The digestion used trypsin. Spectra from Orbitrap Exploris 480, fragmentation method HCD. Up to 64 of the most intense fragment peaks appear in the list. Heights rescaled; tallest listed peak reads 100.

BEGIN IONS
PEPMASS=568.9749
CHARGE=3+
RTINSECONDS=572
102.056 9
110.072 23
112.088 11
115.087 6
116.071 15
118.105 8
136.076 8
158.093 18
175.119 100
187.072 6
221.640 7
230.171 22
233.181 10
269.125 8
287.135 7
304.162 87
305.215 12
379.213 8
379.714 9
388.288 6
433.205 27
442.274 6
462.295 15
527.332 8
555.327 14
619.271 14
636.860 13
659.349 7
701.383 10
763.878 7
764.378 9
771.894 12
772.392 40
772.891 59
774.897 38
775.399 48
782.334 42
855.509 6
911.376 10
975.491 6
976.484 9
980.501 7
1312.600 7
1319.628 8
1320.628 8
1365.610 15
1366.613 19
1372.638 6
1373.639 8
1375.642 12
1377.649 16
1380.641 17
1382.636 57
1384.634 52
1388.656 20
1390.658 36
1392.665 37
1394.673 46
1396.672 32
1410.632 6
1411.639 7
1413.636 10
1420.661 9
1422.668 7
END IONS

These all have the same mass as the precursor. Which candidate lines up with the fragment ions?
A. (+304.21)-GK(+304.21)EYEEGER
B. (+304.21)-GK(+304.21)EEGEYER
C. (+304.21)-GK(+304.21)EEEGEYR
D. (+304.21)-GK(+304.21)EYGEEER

Select D ((+304.21)-GK(+304.21)EYGEEER). b and y ions matched to peaks: 7 for A, 7 for B, 4 for C and 9 for D.

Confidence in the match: 99%
Peaks accounted for:
* 175.12 = y1
* 304.16 = y2
* 433.21 = y3
* 619.27 = y5
* 782.33 = y6
* 911.38 = y7
* 462.30 = b3^2+
* 636.86 = b6^2+
* 701.38 = b7^2+
* 158.09 = y1-NH3
* 287.14 = y2-NH3
* 102.06 = imm. E
* 112.09 = imm. R-NH3
* 136.08 = imm. Y
* 305.22 = whole tag